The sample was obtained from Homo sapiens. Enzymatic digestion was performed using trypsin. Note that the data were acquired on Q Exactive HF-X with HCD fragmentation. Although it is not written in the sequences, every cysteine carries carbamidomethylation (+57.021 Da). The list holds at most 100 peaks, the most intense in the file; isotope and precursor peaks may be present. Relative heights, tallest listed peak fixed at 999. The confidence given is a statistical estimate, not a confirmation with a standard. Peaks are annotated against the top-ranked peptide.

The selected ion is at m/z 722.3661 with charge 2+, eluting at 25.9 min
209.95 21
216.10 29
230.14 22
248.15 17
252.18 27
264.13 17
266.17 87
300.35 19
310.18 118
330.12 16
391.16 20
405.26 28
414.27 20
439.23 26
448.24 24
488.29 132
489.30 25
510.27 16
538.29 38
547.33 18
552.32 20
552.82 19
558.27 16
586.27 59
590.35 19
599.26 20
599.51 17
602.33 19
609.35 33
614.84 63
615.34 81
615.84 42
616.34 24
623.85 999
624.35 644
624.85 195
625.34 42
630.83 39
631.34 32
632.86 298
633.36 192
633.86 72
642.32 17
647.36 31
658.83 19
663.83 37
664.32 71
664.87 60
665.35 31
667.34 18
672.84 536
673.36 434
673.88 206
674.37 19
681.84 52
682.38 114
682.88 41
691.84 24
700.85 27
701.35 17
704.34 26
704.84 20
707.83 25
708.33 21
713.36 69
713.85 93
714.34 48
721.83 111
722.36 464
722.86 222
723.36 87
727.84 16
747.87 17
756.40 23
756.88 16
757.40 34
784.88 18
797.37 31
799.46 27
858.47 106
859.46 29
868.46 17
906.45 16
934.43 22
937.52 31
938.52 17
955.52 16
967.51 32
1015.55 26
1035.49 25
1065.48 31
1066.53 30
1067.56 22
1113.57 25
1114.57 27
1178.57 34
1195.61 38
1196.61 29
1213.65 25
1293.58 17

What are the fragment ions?
y2-H2O 248.15; y2 266.17; b3 405.26; b4-H3PO4 488.29; b4-H3PO4 isotope 489.30; y10-H3PO4++ 552.32; y10-H3PO4++ isotope 552.82; b4 586.27; y5 590.35; y6 647.36; p-H2O++ 713.36; p-NH3++ 713.85; b7-H3PO4 756.40; b6 797.37; y8 858.47; y8 isotope 859.46; b9-H3PO4 967.51; b9 1065.48; b10 1178.57; b11-H3PO4 1195.61; b11-H3PO4 isotope 1196.61; b11 1293.58

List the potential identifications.
LER[+6.0201]T[+79.9663]PNGPNIDK[+4.0251] (firm, 99%)

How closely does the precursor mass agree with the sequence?
Referenced to the computed m/z of 722.3655, the error is +0.9 ppm.

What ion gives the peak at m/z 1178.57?
m/z 1178.57, ion b10, the first 10 residues (LERTPNGPNI), charge 1+.

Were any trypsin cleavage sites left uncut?
There are none.